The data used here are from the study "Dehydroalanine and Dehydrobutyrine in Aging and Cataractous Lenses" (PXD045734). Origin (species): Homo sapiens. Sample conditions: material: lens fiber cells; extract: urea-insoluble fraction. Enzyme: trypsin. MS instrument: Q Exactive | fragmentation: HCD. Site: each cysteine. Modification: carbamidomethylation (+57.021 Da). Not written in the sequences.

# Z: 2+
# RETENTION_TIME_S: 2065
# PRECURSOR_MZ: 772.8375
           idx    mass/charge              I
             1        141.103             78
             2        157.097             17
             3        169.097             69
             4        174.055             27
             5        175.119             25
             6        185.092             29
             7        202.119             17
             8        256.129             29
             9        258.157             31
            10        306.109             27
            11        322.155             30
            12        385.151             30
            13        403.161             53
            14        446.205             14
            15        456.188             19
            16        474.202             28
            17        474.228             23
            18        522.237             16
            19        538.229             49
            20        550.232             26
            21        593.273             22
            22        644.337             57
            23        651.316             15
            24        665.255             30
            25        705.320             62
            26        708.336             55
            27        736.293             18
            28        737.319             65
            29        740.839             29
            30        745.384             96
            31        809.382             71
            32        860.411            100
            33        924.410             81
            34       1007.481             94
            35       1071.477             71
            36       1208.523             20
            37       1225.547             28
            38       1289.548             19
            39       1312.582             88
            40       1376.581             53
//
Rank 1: APSW[Dioxidation]FDTGLSEM[Oxidation]R
Confidence in the match: 90%
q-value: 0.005 | Protein match: Alpha-crystallin B chain (CRYAB, P02511) | Location: 57-69 | Protein's organism: Homo sapiens
Labelled peaks: 141.10: a2, 157.10: int PS-CO, 169.10: b2, 175.12: y1, 185.09: int PS, 256.13: b3, 258.16: y2-CH4SO, 306.11: int SW[Dioxidation], 322.16: y2, 385.15: int PSW[Dioxidation]-H2O, 403.16: int PSW[Dioxidation], 446.21: a4, 456.19: b4-H2O, 474.20: b4, 474.23: y4-CH4SO, 538.23: y4, 550.23: int PSW[Dioxidation]F, 644.34: y6-CH4SO, 651.32: y5, 665.26: int PSW[Dioxidation]FD, 705.32: y12-CH4SO^2, 708.34: y6, 736.29: b6, 737.32: y12^2, 740.84: parent-CH4SO^2, 745.38: y7-CH4SO, 809.38: y7, 860.41: y8-CH4SO, 924.41: y8, 1007.48: y9-CH4SO, 1071.48: y9, 1225.55: y10-CH4SO, 1289.55: y10, 1312.58: y11-CH4SO, 1376.58: y11